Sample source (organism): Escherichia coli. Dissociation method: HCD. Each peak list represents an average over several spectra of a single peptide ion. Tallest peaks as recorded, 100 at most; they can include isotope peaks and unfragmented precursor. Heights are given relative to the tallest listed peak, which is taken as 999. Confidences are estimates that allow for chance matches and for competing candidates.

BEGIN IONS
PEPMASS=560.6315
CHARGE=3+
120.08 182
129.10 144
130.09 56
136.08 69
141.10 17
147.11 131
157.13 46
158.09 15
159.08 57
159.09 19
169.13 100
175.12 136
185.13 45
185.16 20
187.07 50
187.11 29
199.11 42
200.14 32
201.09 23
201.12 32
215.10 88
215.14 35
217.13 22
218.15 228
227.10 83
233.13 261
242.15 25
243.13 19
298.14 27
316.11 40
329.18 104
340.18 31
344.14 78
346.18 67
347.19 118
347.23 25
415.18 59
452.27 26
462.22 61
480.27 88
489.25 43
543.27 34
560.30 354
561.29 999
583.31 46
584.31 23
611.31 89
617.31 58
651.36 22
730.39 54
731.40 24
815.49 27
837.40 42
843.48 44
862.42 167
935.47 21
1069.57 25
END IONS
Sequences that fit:
1. VRSHMPEILQWQR (99%)
Chemical formula: C74H118N24O19S
Cleavages seen: 7 of 12
Protein's organism: Escherichia coli
Residues the ladder does not order: V1-H4, P6-E7, W11-Q12
Peak annotations: 175.12 = y1, 489.25 = y3, 617.31 = y4, 730.39 = y5, 843.48 = y6, 1069.57 = y8, 480.27 = b4, 611.31 = b5, 837.40 = b7, 158.09 = y1-NH3, 120.08 = b2-NH3++, 452.27 = a4, 583.31 = a5, 340.18 = int. PEI, 159.09 = imm W, 584.31 = a5 isotope, 731.40 = y5 isotope